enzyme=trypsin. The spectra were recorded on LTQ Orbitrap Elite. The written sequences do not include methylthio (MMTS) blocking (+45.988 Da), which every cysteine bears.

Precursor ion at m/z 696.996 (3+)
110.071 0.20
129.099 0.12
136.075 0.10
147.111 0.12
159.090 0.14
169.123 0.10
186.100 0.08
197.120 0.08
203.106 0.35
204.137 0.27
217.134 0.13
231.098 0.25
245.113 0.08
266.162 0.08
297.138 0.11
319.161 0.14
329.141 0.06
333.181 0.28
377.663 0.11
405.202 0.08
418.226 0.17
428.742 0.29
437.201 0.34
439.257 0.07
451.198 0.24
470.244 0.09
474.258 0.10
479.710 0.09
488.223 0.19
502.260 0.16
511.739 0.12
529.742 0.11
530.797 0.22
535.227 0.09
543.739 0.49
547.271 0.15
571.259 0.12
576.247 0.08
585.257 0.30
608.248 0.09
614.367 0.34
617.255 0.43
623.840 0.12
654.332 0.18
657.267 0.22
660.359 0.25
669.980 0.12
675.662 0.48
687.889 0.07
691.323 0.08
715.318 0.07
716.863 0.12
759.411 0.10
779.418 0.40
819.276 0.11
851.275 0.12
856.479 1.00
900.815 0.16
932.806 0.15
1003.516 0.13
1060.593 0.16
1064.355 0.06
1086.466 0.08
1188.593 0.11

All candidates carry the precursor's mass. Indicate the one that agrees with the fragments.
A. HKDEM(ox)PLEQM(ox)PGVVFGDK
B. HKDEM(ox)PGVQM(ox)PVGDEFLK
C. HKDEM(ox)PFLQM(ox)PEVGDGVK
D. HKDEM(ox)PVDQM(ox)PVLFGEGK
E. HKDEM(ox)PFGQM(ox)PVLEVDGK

Candidate E: HKDEM(ox)PFGQM(ox)PVLEVDGK. Counting the matched b and y ions gives 8 for A, 8 for B, 9 for C, 8 for D and 22 for E.

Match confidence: 99%
Fragment matches: 147.111 is y(1), 204.137 is y(2), 319.161 is y(3), 418.226 is y(4), 547.271 is y(5), 660.359 is y(6), 856.479 is y(8), 428.742 is y(8)^2, 1003.516 is y(9), 502.260 is y(9)^2, 1188.593 is y(11), 716.863 is y(13)^2, 266.162 is b(2), 657.267 is b(5), 329.141 is b(5)^2, 377.663 is b(6)^2, 451.198 is b(7)^2, 479.710 is b(8)^2, 1086.466 is b(9), 543.739 is b(9)^2, 617.255 is b(10)^2, 715.318 is b(12)^2, 535.227 is b(9)-17^2, 608.248 is b(10)-18^2, 675.662 is parent-64^3, 691.323 is parent-17^3, 439.257 is int. PVLE, 110.071 is immonium H